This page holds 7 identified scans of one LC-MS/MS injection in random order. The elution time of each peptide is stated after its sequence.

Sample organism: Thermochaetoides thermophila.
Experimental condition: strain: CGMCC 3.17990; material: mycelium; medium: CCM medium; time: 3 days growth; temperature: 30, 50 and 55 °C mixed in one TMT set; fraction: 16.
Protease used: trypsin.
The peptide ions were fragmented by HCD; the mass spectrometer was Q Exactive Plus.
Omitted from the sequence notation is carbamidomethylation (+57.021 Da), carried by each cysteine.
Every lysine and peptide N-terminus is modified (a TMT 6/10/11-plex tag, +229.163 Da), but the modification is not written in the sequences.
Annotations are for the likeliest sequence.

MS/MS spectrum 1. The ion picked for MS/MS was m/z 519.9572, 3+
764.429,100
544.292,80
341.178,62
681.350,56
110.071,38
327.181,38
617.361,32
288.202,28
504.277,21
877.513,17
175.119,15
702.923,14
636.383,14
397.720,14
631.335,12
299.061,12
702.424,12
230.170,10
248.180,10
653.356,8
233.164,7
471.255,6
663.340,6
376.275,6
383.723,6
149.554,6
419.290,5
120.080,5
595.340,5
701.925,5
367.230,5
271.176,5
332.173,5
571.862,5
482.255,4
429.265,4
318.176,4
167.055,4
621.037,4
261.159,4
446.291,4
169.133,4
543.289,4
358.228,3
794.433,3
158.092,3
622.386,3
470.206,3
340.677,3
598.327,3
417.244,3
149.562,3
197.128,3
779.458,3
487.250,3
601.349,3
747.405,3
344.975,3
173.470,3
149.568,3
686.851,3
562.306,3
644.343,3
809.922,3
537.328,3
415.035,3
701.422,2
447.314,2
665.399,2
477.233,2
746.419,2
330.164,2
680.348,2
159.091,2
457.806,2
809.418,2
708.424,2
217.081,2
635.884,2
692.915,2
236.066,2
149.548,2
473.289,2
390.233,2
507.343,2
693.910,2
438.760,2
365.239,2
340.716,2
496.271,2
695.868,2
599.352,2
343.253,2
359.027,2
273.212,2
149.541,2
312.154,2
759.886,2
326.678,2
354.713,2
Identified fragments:
  764.429 y6
  544.292 b3
  341.178 b4 2+
  681.350 b4
  110.071 Imm-H
  617.361 y5
  288.202 y2
  504.277 y4
  877.513 y7
  175.119 y1
  397.720 b5 2+
  230.170 tag ion
  653.356 a4
  233.164 int IF-CO
  471.255 b6 2+
  663.340 b4-H2O
  120.080 Imm-F
  271.176 y2-NH3
  332.173 b4-H2O 2+
  429.265 b2
  261.159 int IF
  358.228 b1
  794.433 b5
  158.092 y1-NH3
  417.244 y3
  487.250 y4-NH3
  747.405 y6-NH3
  562.306 b8-H2O 2+
  477.233 int FISE
  746.419 y6-H2O
  330.164 int ISE
  217.081 int SE
  599.352 y5-H2O
  312.154 int ISE-H2O
Suggested sequence: QADHIFISEIR
Match confidence: secure
Close rivals: none
tR = 20.1 min

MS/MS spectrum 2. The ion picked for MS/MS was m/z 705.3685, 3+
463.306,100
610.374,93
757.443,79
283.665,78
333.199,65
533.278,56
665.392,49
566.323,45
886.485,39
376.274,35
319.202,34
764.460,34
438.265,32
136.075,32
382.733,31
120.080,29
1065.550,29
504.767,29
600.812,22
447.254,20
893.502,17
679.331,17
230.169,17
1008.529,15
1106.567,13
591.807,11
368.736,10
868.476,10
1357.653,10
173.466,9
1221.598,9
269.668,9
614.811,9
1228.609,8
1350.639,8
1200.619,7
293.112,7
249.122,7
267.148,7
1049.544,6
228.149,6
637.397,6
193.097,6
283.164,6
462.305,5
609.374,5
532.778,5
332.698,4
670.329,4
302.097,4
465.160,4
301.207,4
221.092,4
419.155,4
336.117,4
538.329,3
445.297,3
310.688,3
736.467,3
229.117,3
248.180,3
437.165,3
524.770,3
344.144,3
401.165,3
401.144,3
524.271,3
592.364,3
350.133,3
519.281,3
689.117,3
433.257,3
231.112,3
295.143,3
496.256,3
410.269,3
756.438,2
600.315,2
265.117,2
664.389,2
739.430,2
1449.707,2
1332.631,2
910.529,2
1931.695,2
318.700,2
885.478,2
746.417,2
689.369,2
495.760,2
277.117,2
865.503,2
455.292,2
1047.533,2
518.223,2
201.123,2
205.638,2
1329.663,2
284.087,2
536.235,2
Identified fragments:
  463.306 y2
  610.374 y3
  757.443 y4
  283.665 b3 2+
  333.199 b4 2+
  533.278 b8 2+
  665.392 b4
  566.323 b3
  886.485 y5
  376.274 y1
  764.460 b5
  438.265 b2
  136.075 Imm-Y
  382.733 b5 2+
  120.080 Imm-F
  1065.550 b8
  504.767 b7 2+
  447.254 b6 2+
  893.502 b6
  679.331 b10 2+
  230.169 tag ion
  1008.529 b7
  1106.567 y7
  868.476 y5-H2O
  1357.653 b10
  1221.598 y8
  614.811 b9 2+
  1228.609 b9
  1350.639 y9
  1200.619 a9
  293.112 int YE
  249.122 int EF-CO
  267.148 int FF-CO
  1049.544 y6
  637.397 a4
  193.097 int GY-CO
  670.329 b10-H2O 2+
  302.097 int EDG
  465.160 int EDGY
  301.207 b1
  221.092 int GY
  336.117 int DGY
  538.329 a3
  445.297 y2-H2O
  736.467 a5
  229.117 int VE
  524.770 b8-NH3 2+
  344.144 int VED
  401.165 int VEDG
  524.271 b8-H2O 2+
  592.364 y3-H2O
  350.133 int GYE
  295.143 int FF
  496.256 b7-NH3 2+
  410.269 a2
  265.117 int YE-CO
  739.430 y4-H2O
  1449.707 y10
  1332.631 y9-H2O
  495.760 b7-H2O 2+
  277.117 int EF
  865.503 a6
  1047.533 b8-H2O
  201.123 int VE-CO
  1329.663 a10
  284.087 int EDG-H2O
Suggested sequence: AHQVVEDGYEFFSK
Match confidence: secure
Close rivals: none
tR = 25.2 min

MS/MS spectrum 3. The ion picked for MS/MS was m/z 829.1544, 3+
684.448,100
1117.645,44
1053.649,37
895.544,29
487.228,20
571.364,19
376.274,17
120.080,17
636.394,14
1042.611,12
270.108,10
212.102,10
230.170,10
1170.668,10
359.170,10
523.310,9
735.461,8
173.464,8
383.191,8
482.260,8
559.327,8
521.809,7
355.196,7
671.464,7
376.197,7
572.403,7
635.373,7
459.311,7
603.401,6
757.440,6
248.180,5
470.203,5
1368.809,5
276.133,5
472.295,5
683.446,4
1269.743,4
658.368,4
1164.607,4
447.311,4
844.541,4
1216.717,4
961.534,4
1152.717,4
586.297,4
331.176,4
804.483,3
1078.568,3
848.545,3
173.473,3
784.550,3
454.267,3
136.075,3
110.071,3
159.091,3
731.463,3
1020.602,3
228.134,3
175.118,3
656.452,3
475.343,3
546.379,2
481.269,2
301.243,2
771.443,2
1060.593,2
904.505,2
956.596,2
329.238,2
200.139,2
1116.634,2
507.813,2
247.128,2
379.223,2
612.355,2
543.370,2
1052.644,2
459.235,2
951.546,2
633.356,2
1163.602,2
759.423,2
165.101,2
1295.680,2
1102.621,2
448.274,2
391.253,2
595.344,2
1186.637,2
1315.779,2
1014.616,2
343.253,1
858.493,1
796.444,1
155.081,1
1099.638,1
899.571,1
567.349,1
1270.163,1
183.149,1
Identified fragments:
  684.448 b4
  1117.645 y8
  1053.649 y8-CH4SO
  895.544 b6
  487.228 int PNFQ
  571.364 b3
  376.274 y1
  120.080 Imm-F
  636.394 y3
  1042.611 b7
  270.108 int PGD
  212.102 int PN
  230.170 tag ion
  1170.668 b8
  359.170 int PNF
  523.310 y2
  735.461 y4
  383.191 int PGDI
  482.260 int PGDIV
  559.327 y8 2+
  671.464 y4-CH4SO
  459.311 y2-CH4SO
  1368.809 b10
  276.133 int FQ
  472.295 b2
  1269.743 b9
  1216.717 y9
  1152.717 y9-CH4SO
  586.297 int PNFQV
  848.545 y5
  784.550 y5-CH4SO
  1020.602 y7
  228.134 int QV
  656.452 a4
  956.596 y7-CH4SO
  200.139 int QV-CO
  543.370 a3
  595.344 int PGDIVI
  1315.779 y10
  1014.616 a7
  343.253 b1
  155.081 int PG
  1099.638 y8-H2O
  899.571 y6-CH4SO
Suggested sequence: IEVIPNFQVVPGDIVIM(ox)K
Match confidence: secure
Close rivals: none
tR = 33.8 min

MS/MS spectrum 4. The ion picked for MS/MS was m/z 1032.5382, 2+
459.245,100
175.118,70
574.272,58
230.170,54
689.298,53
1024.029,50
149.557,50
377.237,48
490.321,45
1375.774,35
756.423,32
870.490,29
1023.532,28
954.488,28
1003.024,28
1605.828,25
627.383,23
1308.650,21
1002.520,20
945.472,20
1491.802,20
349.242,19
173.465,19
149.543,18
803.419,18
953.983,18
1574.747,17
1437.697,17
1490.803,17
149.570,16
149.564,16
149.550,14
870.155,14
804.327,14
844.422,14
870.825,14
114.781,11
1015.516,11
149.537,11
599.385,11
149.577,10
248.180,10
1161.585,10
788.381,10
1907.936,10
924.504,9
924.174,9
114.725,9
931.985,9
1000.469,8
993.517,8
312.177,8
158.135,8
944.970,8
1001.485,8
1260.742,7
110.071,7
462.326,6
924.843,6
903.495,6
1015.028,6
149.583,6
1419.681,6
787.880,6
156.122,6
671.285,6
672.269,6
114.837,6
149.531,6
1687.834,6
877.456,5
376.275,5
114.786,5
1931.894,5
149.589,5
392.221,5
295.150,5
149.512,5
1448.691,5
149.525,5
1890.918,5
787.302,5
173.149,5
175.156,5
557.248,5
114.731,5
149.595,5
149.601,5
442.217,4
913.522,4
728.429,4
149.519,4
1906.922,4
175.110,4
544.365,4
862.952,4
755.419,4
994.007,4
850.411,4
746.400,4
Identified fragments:
  459.245 y3
  175.118 y1
  574.272 y4
  230.170 tag ion
  689.298 y5
  1024.029 p-NH3 2+
  377.237 b1
  490.321 b2
  1375.774 b7
  756.423 b4
  1023.532 p-H2O 2+
  1605.828 b9
  627.383 b3
  1308.650 y8
  945.472 b11 2+
  1491.802 b8 13C
  349.242 a1
  803.419 b9 2+
  1574.747 y10
  1437.697 y9
  1490.803 b8
  804.327 y6
  844.422 y11 2+
  599.385 a3
  1161.585 y7
  788.381 y10 2+ 13C
  312.177 y2
  1260.742 b6
  110.071 Imm-H
  462.326 a2
  903.495 b5
  1419.681 y9-H2O
  787.880 y10 2+
  671.285 y5-H2O
  672.269 y5-NH3
  1687.834 y11
  295.150 y2-NH3
  787.302 y6-NH3
  557.248 y4-NH3
  442.217 y3-NH3
  728.429 a4
Suggested sequence: FLHEFKDDDFHR
Match confidence: secure
Close rivals: none
tR = 19.4 min

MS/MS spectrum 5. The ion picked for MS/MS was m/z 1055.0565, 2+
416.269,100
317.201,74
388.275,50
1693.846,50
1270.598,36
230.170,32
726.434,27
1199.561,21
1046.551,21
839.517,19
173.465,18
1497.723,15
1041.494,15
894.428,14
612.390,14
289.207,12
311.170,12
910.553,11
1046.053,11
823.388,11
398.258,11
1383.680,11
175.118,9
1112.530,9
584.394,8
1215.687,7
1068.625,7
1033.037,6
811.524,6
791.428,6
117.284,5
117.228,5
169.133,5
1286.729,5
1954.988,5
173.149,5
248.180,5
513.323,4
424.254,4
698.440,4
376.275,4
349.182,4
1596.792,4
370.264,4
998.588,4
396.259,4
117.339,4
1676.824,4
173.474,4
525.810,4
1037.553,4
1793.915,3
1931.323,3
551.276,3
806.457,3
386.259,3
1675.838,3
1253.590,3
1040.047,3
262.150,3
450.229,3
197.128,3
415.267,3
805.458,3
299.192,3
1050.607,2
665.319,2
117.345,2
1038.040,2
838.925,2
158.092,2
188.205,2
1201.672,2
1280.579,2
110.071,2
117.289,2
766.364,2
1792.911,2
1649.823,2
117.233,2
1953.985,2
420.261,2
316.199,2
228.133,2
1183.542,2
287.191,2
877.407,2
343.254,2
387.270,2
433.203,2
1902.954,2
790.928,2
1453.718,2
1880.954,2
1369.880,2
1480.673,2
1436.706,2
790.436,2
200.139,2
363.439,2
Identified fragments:
  416.269 b2
  317.201 b1
  388.275 a2
  1693.846 y17
  1270.598 y13
  230.170 tag ion
  726.434 b5
  1199.561 y12
  1046.551 p-NH3 2+
  839.517 b6
  1497.723 y15
  1041.494 y10
  894.428 y9
  612.390 b4
  289.207 a1
  311.170 int PVN
  910.553 b7
  1046.053 p-H2O 2+
  823.388 y8
  398.258 b2-H2O
  1383.680 y14
  175.118 y1
  1112.530 y11
  584.394 a4
  1215.687 b10
  1068.625 b9
  811.524 a6
  169.133 int VP-CO
  1286.729 b11
  513.323 b3
  424.254 int PVNI
  698.440 a5
  349.182 y3
  1596.792 y16
  1676.824 y17-NH3
  1793.915 y18 13C
  551.276 y5
  1675.838 y17-H2O
  262.150 y2
  450.229 y4
  197.128 int VP
  1050.607 b9-H2O
  665.319 y6
  158.092 y1-NH3
  766.364 y7
  1792.911 y18
  228.133 int NI
  433.203 y4-NH3
  200.139 int NI-CO
Suggested sequence: SVPVNIASAFAGTNTTSSR
Match confidence: secure
Close rivals: none
tR = 26.6 min

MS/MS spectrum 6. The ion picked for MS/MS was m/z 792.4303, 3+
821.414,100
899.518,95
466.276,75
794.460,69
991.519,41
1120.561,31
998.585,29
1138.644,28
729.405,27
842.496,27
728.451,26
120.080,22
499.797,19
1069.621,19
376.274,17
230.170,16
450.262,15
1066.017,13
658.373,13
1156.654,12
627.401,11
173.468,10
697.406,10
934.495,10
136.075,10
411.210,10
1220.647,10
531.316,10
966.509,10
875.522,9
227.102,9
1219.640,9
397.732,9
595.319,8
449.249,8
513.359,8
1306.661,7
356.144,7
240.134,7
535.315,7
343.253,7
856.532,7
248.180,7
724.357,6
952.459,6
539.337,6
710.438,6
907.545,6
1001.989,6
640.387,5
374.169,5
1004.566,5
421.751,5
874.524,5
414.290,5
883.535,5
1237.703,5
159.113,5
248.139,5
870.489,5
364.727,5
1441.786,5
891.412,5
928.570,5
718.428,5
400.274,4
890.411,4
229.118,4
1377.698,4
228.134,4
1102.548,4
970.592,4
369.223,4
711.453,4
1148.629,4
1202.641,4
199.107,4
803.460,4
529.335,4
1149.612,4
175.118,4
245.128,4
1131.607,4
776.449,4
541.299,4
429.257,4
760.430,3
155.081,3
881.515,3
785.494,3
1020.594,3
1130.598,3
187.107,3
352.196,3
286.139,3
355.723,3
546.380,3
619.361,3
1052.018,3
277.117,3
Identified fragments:
  821.414 y7
  899.518 b6
  466.276 y4
  991.519 y9
  1120.561 y10
  998.585 b7
  1138.644 b9-H2O
  729.405 b4
  842.496 b5
  1069.621 b8
  230.170 tag ion
  658.373 b3
  1156.654 b9
  934.495 y8
  411.210 y7 2+
  227.102 int PE
  595.319 y5
  449.249 y4-NH3
  1306.661 y12
  356.144 int PEE
  343.253 b1
  724.357 y6
  1237.703 b10-H2O
  159.113 int SV-CO
  1441.786 b12
  229.118 int VE
  1377.698 y13
  228.134 int GVA
  1102.548 y10-H2O
  970.592 a7
  369.223 y3
  199.107 int PE-CO
  529.335 b2
  175.118 y1
  881.515 b6-H2O
  187.107 int SV
  352.196 y3-NH3
  286.139 int VEG
Suggested sequence: LWEALGVASVEGLPEEPPPR
Match confidence: secure
Close rivals: none
tR = 33.8 min

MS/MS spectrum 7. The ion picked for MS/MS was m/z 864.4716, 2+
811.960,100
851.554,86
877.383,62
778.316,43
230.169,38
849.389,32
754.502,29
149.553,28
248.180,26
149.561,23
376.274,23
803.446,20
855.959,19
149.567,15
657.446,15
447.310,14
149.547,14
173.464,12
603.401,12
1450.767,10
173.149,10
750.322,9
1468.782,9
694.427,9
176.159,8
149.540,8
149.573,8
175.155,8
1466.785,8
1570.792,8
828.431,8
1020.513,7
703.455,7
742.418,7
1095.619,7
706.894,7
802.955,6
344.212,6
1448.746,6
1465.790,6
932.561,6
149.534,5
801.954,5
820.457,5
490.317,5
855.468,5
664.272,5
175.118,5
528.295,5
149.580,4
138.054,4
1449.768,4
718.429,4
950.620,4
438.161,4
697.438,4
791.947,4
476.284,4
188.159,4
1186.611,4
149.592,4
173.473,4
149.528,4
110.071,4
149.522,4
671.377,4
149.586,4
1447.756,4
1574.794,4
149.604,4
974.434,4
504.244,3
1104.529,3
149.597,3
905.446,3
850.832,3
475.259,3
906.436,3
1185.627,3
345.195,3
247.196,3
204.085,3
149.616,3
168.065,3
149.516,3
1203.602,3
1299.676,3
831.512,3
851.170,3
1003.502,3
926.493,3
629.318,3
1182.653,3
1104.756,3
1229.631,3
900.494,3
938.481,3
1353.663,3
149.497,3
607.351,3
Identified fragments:
  851.554 y6
  877.383 b5
  778.316 b4
  230.169 tag ion
  849.389 a5
  754.502 y5
  376.274 y1
  855.959 p-NH3 2+
  657.446 y4
  447.310 y2
  750.322 a4
  344.212 b1
  855.468 p-H2O 2+
  664.272 b3
  950.620 y7
  476.284 int PPPLA
  974.434 b6
  504.244 b2
Suggested sequence: NCCNVPPPLAK
Match confidence: secure
Close rivals: none
tR = 17.1 min